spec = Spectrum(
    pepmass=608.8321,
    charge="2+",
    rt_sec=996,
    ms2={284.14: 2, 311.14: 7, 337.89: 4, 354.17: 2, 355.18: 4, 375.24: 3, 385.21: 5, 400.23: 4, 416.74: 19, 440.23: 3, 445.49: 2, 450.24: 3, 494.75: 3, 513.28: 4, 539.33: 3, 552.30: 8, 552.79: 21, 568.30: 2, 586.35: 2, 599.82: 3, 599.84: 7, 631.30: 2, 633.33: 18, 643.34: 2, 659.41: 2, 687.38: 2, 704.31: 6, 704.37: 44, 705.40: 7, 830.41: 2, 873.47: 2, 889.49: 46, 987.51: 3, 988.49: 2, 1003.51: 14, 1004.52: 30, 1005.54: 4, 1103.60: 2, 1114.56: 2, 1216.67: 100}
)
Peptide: IVDGKAEESLR (0.99)
Elemental formula: C51H89N15O19; Theoretical neutral mass: 1215.6459 Da; Error: +3.1 ppm; Cleavages seen: 7 of 10; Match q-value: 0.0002; Observed mass: 1215.650 Da; Residues the ladder does not order: S9-R11
Annotated peaks: 1216.67 parent | 889.49 y8 | 704.37 y6 | 1004.52 y9 | 416.74 y7²⁺ | 633.33 y5 | 552.30 y10²⁺ | 385.21 b4 | 599.82 parent-H2O²⁺ | 375.24 y3 | 1103.60 y10

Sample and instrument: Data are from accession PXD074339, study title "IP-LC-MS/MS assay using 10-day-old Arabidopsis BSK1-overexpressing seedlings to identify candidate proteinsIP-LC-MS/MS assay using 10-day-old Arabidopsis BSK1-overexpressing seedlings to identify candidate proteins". The origin of the sample is Arabidopsis thaliana. Sample details: material: seedlings; time: 10 days; extract: anti-GFP immunoprecipitation. Proteins were cut into peptides with trypsin. Spectra were recorded on timsTOF Pro using CID fragmentation.